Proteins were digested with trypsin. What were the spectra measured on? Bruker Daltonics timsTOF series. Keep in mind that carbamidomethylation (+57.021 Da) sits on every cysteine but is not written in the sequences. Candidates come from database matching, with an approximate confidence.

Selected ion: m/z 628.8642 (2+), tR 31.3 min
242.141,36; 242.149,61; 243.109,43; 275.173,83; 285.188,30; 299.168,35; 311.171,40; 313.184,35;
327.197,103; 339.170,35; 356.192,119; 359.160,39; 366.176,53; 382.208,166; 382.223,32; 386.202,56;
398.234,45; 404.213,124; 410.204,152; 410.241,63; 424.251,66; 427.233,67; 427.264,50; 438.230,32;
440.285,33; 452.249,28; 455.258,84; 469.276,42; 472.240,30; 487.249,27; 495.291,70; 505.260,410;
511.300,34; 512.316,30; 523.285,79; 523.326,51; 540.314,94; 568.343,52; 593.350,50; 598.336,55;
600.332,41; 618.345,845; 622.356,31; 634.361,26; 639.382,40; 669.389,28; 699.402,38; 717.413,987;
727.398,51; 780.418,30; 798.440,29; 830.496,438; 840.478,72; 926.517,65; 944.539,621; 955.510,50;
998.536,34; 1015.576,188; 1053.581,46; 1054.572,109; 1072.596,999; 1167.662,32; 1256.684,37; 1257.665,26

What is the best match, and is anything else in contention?
ALGANLVLTEGAK
Confidence in the match: confident, 99%
Alternative assignments: none

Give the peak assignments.
242.15 b3, 243.11 GAN internal, 275.17 y3, 299.17 ANL internal, 313.18 b4, 356.19 LGAN internal, 386.20 y4-H2O, 404.21 y4, 410.20 b5-NH3, 427.23 b5, 440.29 NLVL internal, 487.25 y5-H2O, 505.26 y5, 512.32 a6, 523.29 b6-NH3, 540.31 b6, 593.35 y12++, 600.33 y6-H2O, 618.35 y6, 622.36 b7-NH3, 639.38 b7, 699.40 y7-H2O, 717.41 y7, 830.50 y8, 944.54 y9, 1015.58 y10, 1072.60 y11, 1167.66 y12-H2O

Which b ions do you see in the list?
b3, b4, b5, b6 and b7.

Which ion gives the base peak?
m/z 1072.596 corresponds to y11, i.e. the last 11 residues (GANLVLTEGAK), charge 1+.